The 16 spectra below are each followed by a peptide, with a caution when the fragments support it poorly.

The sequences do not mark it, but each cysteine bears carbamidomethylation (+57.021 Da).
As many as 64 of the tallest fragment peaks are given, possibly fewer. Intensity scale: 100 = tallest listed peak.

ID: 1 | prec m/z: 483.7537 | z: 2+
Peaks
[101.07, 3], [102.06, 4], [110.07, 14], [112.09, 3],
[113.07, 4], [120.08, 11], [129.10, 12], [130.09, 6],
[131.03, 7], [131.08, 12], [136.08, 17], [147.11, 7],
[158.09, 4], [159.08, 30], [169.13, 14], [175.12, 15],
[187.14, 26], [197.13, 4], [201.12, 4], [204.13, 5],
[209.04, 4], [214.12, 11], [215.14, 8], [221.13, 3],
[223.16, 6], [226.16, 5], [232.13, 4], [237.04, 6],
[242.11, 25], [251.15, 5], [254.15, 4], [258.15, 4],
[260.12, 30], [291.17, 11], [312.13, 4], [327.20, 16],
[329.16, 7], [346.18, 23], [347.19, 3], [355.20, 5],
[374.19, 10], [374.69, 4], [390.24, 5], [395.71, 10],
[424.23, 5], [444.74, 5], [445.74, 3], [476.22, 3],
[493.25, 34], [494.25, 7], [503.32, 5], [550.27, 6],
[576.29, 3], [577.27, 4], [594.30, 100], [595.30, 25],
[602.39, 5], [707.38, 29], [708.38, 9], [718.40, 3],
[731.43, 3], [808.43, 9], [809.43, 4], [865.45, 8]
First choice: RTLTPLS(ph)P with an M+2 precursor
Confidence in the match: low
Other possibilities: nothing close
Precursor neutral mass: 965.493 Da (M+2 peak)
Interpreted peaks: 493.25 y4; 594.30 y5; 707.38 y6; 808.43 y7; 258.15 b2; 576.29 y5-18; 129.10 a1; 494.25 y4 13C; 595.30 y5 13C; 708.38 y6 13C; 809.43 y7 13C

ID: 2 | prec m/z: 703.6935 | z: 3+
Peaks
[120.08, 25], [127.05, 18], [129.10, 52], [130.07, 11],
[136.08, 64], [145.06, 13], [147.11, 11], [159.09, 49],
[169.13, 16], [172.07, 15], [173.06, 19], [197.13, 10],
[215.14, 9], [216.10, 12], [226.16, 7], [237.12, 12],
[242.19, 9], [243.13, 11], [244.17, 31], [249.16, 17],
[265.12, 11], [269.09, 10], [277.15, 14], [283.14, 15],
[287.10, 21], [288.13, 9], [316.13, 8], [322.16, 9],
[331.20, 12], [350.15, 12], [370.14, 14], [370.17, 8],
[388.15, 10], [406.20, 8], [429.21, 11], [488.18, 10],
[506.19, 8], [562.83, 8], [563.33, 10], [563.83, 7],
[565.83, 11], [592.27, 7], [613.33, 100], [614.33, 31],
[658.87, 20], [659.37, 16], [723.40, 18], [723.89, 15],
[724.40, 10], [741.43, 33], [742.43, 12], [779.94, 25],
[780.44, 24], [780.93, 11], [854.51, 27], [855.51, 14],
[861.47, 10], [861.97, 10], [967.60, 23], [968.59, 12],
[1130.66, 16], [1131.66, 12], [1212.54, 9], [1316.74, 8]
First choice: no reliable match
Precursor neutral mass: 2108.059 Da

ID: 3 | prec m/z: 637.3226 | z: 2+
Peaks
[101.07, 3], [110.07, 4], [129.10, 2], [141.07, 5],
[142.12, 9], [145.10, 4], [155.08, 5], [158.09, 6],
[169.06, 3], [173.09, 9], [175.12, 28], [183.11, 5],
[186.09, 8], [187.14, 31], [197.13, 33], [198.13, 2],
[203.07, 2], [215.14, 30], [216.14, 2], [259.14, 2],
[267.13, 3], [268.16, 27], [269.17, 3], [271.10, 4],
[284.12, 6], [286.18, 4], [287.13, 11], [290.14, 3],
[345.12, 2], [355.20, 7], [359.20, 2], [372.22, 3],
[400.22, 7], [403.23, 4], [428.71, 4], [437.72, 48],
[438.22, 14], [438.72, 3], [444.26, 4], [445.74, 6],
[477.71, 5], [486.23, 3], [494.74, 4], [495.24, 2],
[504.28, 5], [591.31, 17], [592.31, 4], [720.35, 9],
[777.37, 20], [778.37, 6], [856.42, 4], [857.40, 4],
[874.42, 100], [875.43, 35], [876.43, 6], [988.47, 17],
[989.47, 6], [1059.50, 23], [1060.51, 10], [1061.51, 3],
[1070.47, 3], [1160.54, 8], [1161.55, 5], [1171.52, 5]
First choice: LVALPS(ph)S(ph)LRR with an M+2 precursor
Confidence in the match: very high
Other possibilities: nothing close
Molecular formula: C49H92N16O19P2
Intensity explained: 26%
Bond coverage: 5 of 9
Precursor neutral mass: 1272.631 Da (M+2 peak)
Order not fixed by the main ion series: L1-V2, P5-S7, L8-R9
Interpreted peaks: 175.12 y1; 444.26 y3; 875.43 y6; 438.22 y6^2+; 988.47 y7; 494.74 y7^2+; 1059.50 y8; 284.12 b3; 158.09 y1-17; 777.37 y6-98; 445.74 y7-98^2+; 876.43 y6 13C; 989.47 y7 13C

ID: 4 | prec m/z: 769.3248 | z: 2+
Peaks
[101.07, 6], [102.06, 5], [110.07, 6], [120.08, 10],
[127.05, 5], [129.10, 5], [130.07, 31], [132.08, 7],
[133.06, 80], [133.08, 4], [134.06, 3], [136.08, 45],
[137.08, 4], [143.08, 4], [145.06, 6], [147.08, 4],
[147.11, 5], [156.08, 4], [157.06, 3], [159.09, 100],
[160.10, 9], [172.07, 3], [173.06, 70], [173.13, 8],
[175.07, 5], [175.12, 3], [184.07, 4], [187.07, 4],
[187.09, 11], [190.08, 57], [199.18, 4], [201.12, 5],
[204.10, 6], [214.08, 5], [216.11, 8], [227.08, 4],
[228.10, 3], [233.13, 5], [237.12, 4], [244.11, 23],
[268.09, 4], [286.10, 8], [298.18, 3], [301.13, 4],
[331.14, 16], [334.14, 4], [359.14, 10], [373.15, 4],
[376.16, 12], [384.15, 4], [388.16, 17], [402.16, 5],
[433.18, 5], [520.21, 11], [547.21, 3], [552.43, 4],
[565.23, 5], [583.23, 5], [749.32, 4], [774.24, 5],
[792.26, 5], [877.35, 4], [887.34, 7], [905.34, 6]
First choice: unidentified
Precursor neutral mass: 1536.635 Da

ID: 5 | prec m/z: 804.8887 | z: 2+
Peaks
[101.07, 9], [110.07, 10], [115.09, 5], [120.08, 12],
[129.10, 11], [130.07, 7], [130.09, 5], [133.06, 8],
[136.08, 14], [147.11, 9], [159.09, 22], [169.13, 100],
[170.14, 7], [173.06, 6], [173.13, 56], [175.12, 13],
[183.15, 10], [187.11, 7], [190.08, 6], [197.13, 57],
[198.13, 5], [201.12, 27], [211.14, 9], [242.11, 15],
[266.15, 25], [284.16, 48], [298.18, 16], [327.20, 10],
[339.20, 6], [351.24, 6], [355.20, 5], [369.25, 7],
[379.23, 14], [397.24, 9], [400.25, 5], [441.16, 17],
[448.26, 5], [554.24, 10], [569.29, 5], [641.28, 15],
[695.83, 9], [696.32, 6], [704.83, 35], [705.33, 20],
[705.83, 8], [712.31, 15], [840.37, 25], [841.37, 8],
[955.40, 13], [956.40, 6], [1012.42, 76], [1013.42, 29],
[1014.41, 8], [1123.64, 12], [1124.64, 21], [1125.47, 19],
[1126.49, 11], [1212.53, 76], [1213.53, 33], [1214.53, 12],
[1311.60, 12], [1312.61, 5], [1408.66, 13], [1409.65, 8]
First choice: no confident match
Precursor neutral mass: 1607.763 Da

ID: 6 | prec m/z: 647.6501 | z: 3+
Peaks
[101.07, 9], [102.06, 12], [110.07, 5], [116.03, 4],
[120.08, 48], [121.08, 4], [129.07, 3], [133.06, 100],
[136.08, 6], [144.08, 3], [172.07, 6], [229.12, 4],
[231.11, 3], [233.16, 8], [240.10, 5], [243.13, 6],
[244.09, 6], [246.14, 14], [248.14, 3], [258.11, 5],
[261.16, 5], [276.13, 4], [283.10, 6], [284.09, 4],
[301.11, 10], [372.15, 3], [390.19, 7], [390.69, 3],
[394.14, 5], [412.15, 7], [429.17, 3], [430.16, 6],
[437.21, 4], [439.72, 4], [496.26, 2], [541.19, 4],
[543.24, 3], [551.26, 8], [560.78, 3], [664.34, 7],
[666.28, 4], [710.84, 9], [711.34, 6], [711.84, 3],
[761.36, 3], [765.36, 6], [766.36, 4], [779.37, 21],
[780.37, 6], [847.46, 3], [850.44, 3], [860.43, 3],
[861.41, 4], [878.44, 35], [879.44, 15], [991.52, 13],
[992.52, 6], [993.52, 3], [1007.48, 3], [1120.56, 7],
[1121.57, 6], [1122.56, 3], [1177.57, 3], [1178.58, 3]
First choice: unidentified
Precursor neutral mass: 1939.928 Da

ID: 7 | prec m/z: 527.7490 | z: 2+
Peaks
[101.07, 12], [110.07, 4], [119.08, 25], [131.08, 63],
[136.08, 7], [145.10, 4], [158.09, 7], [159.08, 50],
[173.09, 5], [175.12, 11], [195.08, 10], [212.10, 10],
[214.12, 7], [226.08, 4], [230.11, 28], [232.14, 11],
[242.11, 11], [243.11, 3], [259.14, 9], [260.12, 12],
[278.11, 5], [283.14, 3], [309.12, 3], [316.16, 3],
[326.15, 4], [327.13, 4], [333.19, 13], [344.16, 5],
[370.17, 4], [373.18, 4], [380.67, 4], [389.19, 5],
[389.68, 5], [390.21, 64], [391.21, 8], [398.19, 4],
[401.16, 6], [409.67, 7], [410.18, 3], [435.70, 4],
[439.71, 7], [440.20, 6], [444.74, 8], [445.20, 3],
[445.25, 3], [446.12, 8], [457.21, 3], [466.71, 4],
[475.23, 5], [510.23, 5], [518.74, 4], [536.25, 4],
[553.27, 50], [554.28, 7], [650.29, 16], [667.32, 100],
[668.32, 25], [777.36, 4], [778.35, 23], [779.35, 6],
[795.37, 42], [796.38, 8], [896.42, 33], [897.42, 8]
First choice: RTQMS(ph)PPR with an M+2 precursor
Confidence in the match: high
Other possibilities: nothing close
Molecular formula: C39H70N15O15PS
Intensity explained: 39%
Bond coverage: 5 of 7
Precursor neutral mass: 1053.483 Da (M+2 peak)
Order not fixed by the main ion series: S5-P7
Interpreted peaks: 175.12 y1; 536.25 y4; 667.32 y5; 795.37 y6; 896.42 y7; 259.14 b4^2+; 158.09 y1-17; 650.29 y5-17; 777.36 y6-18; 778.35 y6-17; 230.11 a2; 668.32 y5 13C; 779.35 y6-17 13C; 796.38 y6 13C; 897.42 y7 13C

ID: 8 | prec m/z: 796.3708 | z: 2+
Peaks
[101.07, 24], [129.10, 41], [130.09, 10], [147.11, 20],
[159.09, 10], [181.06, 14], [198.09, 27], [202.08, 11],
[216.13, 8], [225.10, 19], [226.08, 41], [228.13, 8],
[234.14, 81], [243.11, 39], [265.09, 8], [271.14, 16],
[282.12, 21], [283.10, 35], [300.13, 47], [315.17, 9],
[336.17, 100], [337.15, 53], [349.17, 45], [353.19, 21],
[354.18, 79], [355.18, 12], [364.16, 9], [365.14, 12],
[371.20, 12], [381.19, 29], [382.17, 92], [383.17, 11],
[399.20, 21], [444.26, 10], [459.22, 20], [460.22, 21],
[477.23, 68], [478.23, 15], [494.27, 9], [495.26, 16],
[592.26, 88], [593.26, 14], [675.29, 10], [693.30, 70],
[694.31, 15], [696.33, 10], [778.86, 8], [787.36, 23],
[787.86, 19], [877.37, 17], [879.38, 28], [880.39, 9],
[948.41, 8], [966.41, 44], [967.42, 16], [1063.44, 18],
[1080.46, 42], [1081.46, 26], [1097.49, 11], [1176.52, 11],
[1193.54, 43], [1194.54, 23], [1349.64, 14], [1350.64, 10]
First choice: no reliable match
Precursor neutral mass: 1590.727 Da

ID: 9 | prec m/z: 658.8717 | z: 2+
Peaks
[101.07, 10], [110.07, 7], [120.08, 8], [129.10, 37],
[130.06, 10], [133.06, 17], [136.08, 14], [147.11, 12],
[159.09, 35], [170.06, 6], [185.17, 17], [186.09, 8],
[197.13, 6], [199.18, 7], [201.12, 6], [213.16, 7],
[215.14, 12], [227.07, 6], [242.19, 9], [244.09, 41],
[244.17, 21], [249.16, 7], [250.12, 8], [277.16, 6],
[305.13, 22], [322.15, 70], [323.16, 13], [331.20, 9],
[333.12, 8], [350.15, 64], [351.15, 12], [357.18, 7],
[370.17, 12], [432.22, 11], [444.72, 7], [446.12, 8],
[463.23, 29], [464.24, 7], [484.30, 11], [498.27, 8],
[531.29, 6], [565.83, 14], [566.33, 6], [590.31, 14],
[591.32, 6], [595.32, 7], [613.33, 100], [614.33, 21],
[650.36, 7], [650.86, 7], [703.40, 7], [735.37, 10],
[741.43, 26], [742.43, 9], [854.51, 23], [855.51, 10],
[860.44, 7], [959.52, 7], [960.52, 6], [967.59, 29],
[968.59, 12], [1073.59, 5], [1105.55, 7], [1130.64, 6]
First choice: SYVILKT(ph)TALK
Confidence in the match: high
Other possibilities: SYVILKTT(ph)ALK - very low
Molecular formula: C58H102N13O19P
Intensity explained: 55%
Bond coverage: 7 of 10
Precursor neutral mass: 1315.729 Da
Order not fixed by the main ion series: S1-V3, A9-L10
Interpreted peaks for the first candidate: 147.11 y1; 331.20 y3; 432.22 y4; 613.33 y5; 741.43 y6; 854.51 y7; 967.59 y8; 484.30 y8^2+; 350.15 b3; 463.23 b4; 129.10 y1-18; 242.19 y2-18; 595.32 y5-18; 566.33 y10-98^2+; 444.72 b8-98^2+; 959.52 b9-98; 322.15 a3; 136.08 Y immonium; 351.15 b3 13C; 464.24 b4 13C; 614.33 y5 13C; 742.43 y6 13C; 855.51 y7 13C; 960.52 b9-98 13C

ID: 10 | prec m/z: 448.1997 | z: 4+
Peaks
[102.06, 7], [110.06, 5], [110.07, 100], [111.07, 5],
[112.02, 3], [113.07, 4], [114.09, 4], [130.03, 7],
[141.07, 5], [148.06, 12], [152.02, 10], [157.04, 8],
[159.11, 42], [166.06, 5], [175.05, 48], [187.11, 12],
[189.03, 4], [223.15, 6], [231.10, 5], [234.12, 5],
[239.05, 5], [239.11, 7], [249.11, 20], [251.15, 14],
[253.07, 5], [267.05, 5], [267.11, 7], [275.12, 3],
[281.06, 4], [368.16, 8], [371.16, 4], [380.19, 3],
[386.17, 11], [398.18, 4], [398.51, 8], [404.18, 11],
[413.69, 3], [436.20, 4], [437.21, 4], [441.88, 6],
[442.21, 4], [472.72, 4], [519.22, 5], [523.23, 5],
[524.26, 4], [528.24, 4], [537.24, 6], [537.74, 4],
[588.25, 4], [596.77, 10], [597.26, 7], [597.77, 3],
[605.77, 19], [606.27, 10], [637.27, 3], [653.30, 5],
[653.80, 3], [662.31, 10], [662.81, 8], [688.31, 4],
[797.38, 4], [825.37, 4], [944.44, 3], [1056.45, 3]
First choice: no confident match
Precursor neutral mass: 1788.770 Da

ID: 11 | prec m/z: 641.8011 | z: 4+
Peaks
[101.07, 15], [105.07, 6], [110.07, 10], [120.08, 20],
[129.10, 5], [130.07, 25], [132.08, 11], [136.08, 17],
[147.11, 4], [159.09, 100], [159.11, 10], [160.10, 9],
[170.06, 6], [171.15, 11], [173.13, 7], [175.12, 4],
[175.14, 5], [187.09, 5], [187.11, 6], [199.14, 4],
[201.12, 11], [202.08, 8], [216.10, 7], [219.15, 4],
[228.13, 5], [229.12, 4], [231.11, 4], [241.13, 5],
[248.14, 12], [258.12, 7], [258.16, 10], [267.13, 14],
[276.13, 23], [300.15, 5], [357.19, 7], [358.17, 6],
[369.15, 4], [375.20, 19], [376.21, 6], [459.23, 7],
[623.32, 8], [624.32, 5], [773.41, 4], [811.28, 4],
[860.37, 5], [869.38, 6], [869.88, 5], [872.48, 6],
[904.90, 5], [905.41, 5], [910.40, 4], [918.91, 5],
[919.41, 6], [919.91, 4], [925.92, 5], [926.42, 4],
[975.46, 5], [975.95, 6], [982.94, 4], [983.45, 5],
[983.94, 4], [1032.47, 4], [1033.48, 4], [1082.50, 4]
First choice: no peptide assigned
Precursor neutral mass: 2563.175 Da

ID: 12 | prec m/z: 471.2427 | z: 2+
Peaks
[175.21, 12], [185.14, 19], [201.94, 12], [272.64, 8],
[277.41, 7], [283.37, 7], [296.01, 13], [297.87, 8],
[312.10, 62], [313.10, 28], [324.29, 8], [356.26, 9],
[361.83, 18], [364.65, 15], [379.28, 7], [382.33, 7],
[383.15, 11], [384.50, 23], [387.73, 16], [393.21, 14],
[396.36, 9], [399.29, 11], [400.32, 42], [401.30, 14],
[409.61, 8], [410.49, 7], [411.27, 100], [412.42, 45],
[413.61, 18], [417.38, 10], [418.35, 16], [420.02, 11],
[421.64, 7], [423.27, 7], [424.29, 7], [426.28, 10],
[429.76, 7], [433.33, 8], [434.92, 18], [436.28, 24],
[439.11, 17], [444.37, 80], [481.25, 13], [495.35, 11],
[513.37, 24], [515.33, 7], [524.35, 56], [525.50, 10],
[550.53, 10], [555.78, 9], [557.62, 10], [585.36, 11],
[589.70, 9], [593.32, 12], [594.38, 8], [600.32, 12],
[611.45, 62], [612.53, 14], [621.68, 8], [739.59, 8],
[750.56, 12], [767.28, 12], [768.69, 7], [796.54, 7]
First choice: S(ph)SRLSRR
Confidence in the match: low
Other possibilities: SS(ph)RLSRR - very low
Precursor neutral mass: 940.471 Da
Interpreted peaks for the first candidate: 175.21 y1; 418.35 y3; 411.27 b3; 524.35 b4; 611.45 b5; 767.28 b6; 400.32 y3-18; 393.21 b3-18; 426.28 b4-98; 593.32 b5-18; 383.15 a3; 513.37 b5-98 or y4-18; 401.30 y3-18 13C; 525.50 b4 13C; 612.53 b5 13C

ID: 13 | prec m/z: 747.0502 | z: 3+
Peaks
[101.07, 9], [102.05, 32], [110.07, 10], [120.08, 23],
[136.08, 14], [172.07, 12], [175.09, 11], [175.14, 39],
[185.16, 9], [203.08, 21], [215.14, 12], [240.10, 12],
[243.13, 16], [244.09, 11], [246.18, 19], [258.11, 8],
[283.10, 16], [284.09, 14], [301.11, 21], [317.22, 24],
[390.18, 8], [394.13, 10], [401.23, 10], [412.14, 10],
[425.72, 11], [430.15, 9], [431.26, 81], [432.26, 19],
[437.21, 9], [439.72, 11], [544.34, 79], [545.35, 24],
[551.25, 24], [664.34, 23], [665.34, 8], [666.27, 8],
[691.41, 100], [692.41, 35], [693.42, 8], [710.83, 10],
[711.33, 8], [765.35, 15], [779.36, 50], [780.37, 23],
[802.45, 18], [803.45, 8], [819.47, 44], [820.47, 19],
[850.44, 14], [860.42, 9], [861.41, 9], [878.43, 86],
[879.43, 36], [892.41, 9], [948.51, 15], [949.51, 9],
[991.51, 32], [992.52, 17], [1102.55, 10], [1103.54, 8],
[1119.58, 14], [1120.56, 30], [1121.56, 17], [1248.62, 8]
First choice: unidentified
Precursor neutral mass: 2238.129 Da

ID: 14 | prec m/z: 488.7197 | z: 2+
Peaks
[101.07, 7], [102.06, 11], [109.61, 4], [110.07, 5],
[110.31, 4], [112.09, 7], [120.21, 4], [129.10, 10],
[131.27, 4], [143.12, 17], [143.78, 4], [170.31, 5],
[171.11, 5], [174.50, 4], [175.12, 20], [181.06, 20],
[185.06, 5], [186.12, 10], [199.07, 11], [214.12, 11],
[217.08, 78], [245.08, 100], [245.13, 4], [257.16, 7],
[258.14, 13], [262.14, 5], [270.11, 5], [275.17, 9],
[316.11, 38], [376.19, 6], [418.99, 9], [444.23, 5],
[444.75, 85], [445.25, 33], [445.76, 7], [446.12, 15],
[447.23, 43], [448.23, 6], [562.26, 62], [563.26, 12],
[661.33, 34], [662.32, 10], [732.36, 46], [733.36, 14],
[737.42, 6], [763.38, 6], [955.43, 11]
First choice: Y(ph)AVGKDSR with an M+1 precursor
Confidence in the match: very high
Other possibilities: nothing close
Molecular formula: C38H63N12O16P
Intensity explained: 36%
Bond coverage: 5 of 7
Precursor neutral mass: 975.425 Da (M+1 peak)
Order not fixed by the main ion series: G4-D6
Interpreted peaks: 175.12 y1; 262.14 y2; 562.26 y5; 661.33 y6; 732.36 y7; 245.08 y2-17; 563.26 y5 13C; 662.32 y6 13C; 733.36 y7 13C

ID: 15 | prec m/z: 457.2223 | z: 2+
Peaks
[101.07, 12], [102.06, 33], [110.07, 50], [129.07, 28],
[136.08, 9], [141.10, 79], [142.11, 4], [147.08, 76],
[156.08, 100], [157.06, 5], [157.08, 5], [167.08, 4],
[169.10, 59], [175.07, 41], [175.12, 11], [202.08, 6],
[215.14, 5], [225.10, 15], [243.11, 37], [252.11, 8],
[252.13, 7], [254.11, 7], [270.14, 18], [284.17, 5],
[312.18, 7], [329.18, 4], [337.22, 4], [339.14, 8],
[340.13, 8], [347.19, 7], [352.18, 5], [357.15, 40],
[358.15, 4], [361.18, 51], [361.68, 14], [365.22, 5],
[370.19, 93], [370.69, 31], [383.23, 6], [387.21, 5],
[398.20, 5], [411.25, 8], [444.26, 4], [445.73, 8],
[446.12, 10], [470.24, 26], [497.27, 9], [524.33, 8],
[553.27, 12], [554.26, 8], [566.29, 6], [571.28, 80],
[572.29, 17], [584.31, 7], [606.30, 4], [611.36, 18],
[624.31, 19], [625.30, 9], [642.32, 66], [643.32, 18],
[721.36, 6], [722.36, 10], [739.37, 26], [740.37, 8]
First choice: not identified
Precursor neutral mass: 912.430 Da

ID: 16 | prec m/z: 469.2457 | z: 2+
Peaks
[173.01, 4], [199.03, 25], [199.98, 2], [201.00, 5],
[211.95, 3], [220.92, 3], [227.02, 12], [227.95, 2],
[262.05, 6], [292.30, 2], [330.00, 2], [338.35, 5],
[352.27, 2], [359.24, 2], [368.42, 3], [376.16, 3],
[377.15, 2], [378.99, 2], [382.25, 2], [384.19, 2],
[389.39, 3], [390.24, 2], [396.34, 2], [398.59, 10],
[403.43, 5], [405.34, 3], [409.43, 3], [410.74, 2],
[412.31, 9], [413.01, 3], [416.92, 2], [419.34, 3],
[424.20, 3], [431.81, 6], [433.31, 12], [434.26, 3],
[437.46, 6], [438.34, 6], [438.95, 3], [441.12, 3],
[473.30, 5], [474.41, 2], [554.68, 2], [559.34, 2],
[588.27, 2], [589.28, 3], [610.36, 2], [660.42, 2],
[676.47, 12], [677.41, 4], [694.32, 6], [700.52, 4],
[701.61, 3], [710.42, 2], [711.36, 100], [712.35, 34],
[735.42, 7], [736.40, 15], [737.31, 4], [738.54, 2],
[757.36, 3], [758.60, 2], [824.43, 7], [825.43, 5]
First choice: LIKGS(ph)PSR
Confidence in the match: high
Other possibilities: nothing close
Molecular formula: C37H69N12O14P
Intensity explained: 55%
Bond coverage: 5 of 7
Precursor neutral mass: 936.477 Da
Order not fixed by the main ion series: K3-G4, S7-R8
Interpreted peaks: 262.05 y2; 359.24 y3; 711.36 y6; 824.43 y7; 227.02 b2; 412.31 b4; 676.47 b6; 694.32 y6-17; 338.35 b3-17; 199.03 a2; 677.41 b6 13C; 712.35 y6 13C; 825.43 y7 13C

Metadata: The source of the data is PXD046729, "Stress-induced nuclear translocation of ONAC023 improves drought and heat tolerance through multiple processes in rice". Species sampled: Oryza sativa. Acquisition was done on LTQ Orbitrap Velos. Fragment m/z values are accurate only to about 0.5.